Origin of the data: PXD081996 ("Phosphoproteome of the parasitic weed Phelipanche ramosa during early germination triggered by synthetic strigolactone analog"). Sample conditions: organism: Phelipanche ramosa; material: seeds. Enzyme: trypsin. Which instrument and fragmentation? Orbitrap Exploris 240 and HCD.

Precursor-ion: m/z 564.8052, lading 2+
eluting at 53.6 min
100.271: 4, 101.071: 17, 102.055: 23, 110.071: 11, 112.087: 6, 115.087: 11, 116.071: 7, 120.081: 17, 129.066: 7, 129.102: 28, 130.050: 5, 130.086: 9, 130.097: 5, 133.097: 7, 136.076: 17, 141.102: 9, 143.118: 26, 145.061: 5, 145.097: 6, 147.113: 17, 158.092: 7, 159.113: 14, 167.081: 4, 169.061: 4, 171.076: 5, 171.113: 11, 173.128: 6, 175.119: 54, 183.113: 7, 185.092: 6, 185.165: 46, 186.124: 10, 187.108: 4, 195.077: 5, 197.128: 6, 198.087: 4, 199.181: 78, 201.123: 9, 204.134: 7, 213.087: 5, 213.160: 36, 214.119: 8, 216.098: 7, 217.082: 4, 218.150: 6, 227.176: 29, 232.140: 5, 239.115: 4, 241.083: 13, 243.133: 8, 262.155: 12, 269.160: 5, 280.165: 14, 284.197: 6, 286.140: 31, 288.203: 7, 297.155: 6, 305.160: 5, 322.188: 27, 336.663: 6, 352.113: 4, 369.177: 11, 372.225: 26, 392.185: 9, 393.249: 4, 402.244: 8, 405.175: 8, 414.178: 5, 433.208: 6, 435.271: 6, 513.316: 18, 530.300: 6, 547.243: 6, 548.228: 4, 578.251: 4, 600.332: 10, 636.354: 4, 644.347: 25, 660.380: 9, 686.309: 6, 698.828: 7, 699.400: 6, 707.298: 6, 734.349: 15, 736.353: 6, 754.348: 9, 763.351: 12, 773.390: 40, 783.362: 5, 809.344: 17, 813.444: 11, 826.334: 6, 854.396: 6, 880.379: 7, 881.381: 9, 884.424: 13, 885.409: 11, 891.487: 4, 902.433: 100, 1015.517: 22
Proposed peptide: ILEENQNLR (uncertain) / LLEENQNLR (uncertain)
I/L variants: identical fragment masses.
Observed mass: 1127.596 Da
Peak labels (first sequence):
immonium Q: 101.071
immonium E: 102.055
immonium R-NH3: 112.087
y1-NH3+: 158.092
y1+: 175.119
a2+: 199.181
b2+: 227.176
y2+: 288.203
y3+: 402.244
y4+: 530.300
y5+: 644.347
y6+: 773.390
y7-H2O+: 884.424
y7-NH3+: 885.409
y7+: 902.433
y8+: 1015.517